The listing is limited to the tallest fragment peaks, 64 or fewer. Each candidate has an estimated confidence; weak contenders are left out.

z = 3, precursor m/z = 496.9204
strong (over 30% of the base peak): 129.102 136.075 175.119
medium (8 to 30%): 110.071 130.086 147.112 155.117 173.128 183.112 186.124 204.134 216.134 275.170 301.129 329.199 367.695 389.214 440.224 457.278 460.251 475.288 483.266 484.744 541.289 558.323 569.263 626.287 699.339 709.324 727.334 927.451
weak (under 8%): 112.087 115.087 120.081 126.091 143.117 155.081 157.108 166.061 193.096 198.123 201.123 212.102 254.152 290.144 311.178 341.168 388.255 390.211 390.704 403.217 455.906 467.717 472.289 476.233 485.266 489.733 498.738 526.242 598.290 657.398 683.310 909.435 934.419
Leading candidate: no reliable match

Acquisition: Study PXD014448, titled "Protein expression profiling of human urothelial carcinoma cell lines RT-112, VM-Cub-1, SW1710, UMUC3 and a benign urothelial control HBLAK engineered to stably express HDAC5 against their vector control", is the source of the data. Species of origin: Homo sapiens. The study examines how stable lentiviral overexpression of HDAC5 changes the proteome of four urothelial carcinoma cell lines (RT112, VM-Cub-1, SW1710, UM-UC-3), each compared with its vector-only control. A benign immortalized urothelial cell line (HBLAK) with vector only was included as a non-cancerous reference. Sample details: strain: UM-UC-3; material: cultured cells; genotype: HDAC5 overexpression (lentiviral); health: urothelial carcinoma; medium: DMEM GlutaMAX with 10% fetal calf serum. Enzyme: trypsin. Note that the data were acquired on Q Exactive with HCD fragmentation.